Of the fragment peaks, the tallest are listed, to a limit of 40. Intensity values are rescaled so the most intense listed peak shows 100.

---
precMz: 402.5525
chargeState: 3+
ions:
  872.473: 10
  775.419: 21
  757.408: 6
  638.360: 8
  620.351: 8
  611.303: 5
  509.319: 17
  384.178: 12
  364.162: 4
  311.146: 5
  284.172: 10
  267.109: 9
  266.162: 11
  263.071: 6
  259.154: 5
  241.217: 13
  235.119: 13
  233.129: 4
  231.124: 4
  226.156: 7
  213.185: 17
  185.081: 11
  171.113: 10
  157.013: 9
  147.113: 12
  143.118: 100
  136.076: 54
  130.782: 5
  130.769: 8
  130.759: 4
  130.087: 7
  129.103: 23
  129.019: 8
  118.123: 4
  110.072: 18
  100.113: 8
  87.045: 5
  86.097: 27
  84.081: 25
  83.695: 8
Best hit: GIYPHEPKHK [99%]
Modified residues: none | Intensity explained: 74% | Bonds covered: 7 of 9 | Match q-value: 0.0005 | Source protein: Pescadillo homolog (PES1, O00541) | Protein positions: 42-51 | Species: Homo sapiens | Observed mass: 1204.636 Da
Peak annotations: a2 143.12 | Y immonium 136.08 | L/I immonium 86.10 | K-NH3 immonium 84.08 | y1-H2O 129.10 | y6 775.42 | H immonium 110.07 | y4 509.32 | PH internal 235.12 | y1 147.11 | y2-H2O 266.16 | y2 284.17 | b2 171.11 | y7 872.47 | HE internal 267.11 | y5-H2O 620.35 | y5 638.36 | PK internal 226.16 | y1-NH3 130.09 | y6-H2O 757.41 | PHE internal 364.16

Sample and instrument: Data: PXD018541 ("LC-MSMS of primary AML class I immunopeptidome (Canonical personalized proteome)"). The sample was taken from Homo sapiens. Sample details: material: leukemic blasts; clinical group: acute myeloid leukemia; extract: MHC class I peptides. Note that the peptides were measured with no protease digestion. MS/MS acquired on Q Exactive HF.